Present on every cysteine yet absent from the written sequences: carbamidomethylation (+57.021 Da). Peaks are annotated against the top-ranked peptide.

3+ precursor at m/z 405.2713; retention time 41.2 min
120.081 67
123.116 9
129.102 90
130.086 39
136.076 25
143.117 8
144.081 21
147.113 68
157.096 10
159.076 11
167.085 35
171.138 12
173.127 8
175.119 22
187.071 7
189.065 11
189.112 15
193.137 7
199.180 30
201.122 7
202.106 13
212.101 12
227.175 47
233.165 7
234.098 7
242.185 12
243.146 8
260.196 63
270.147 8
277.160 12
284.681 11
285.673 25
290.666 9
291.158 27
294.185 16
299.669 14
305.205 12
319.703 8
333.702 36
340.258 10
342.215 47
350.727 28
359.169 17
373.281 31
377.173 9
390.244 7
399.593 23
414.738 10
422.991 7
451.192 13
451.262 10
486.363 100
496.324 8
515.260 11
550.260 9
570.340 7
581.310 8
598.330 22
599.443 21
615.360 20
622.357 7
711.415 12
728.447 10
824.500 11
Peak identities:
| m/z | ion |
|---|---|
| 147.113 | y1+ |
| 260.196 | y2+ |
| 373.281 | y3+ |
| 486.363 | y4+ |
| 599.443 | y5+ |
| 129.102 | b2++ |
| 615.360 | b5+ |
| 728.447 | b6+ |
| 130.086 | y1-NH3+ |
| 242.185 | y2-H2O+ |
| 451.262 | b4-NH3+ |
| 598.330 | b5-NH3+ |
| 299.669 | b5-NH3++ |
| 711.415 | b6-NH3+ |
| 824.500 | b7-NH3+ |
| 399.593 | p-NH3+++ |
| 199.180 | IL-CO internal |
| 212.101 | PN internal |
| 227.175 | IL internal |
| 340.258 | ILL internal |
| 359.169 | PNF internal |
| 120.081 | imm F |
Best hit: KKPNFILLLK 99%
Mods: none
Molecular formula: C60H104N14O12
Theoretical neutral mass: 1212.7958 Da
Precursor mass error: -3.1 ppm
Intensity explained: 56%
Backbone bonds with an ion: 6 of 9
Organism: Homo sapiens
Neutral mass: 1212.792 Da
Residues the ladder does not order: P3-F5

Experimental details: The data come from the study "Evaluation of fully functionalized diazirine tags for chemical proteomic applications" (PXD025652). Species sampled: Homo sapiens. For digestion, trypsin was used. How were the spectra acquired? On Orbitrap Fusion Lumos, using HCD.